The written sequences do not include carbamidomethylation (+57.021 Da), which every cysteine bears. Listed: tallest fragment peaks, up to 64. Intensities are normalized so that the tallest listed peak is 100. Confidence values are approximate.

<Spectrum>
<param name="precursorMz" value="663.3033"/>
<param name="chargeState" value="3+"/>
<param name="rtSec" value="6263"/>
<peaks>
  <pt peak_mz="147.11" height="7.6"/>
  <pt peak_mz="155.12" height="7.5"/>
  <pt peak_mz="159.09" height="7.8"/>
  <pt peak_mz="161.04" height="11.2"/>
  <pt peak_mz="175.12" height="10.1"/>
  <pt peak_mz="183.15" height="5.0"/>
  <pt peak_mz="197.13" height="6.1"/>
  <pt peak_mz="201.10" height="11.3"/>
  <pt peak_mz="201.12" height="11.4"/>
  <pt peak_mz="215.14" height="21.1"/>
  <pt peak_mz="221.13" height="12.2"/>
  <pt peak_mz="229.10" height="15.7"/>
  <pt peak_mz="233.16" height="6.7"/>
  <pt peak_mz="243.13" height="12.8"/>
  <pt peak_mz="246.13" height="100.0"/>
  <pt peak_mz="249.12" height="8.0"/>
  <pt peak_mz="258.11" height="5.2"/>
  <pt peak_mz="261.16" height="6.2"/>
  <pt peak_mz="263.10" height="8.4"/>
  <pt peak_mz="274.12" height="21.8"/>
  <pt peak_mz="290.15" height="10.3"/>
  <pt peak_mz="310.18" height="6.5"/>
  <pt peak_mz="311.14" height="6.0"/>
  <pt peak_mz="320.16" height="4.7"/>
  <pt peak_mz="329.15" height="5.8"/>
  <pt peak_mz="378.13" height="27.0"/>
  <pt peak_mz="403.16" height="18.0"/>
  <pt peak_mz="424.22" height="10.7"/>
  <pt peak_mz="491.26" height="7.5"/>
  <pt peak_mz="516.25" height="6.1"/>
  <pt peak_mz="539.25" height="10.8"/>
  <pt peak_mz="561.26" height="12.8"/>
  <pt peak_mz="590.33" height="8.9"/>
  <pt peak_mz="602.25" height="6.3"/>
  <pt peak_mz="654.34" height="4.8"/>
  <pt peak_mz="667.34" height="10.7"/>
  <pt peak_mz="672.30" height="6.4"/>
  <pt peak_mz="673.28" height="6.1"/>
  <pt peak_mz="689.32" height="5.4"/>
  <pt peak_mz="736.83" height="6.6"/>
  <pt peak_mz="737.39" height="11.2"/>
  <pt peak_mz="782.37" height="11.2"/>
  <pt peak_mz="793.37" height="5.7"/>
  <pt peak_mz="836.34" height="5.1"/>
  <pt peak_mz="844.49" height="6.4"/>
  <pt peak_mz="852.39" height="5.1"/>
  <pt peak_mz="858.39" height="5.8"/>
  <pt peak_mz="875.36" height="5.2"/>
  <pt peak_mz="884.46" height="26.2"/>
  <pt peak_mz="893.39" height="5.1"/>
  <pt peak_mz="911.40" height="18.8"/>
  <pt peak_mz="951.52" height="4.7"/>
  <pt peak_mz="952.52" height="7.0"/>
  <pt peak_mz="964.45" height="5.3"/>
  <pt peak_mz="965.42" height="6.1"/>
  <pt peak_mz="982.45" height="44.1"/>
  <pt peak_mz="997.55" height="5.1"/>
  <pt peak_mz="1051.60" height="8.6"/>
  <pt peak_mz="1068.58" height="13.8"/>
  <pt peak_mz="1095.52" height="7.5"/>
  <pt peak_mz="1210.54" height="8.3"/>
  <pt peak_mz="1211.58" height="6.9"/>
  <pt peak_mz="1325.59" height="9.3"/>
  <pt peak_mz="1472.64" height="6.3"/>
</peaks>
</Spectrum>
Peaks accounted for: 147.11 -> y1 +K, 310.18 -> y2 +Y, 424.22 -> y3 +N, 539.25 -> y4 +D, 667.34 -> y5 +K, 782.37 -> y6 +D, 911.40 -> y7 +E, 982.45 -> y8 +A, 1095.52 -> y9 +I, 1210.54 -> y10 +D, 1325.59 -> y11 +D, 1472.64 -> y12 +F, 736.83 -> y12²⁺, 793.37 -> y13²⁺ +L, 274.12 -> b2 +CI, 403.16 -> b3 +E, 516.25 -> b4 +L, 893.39 -> y7-H2O, 964.45 -> y8-H2O, 965.42 -> y8-NH3, 875.36 -> b7-H2O, 246.13 -> a2, 215.14 -> internal IE-CO, 233.16 -> internal LF-CO, 243.13 -> internal IE, 261.16 -> internal LF, 263.10 -> internal FD, 378.13 -> internal FDD
Possible sequences:
  CIELFDDIAEDKDNYK (prob. 0.99)
Modified residues: only the fixed ones
Chemical formula: C86H130N20O32S
Mass error: -0.0 ppm
Intensity explained: 58%
Bond coverage: 14 of 15
Protein: HSP90A (MEDL_57432, A0A8S3UNI6)
Protein's organism: Mytilus edulis
Neutral mass: 1986.888 Da

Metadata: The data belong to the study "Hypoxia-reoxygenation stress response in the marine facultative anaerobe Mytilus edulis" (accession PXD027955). Material from Mytilus edulis was analysed. Conditions of this sample: material: digestive gland mitochondria; extract: phosphoprotein enrichment; treatment: normoxic control. The protein sample was treated with trypsin for digestion. Acquisition instrument: Q Exactive.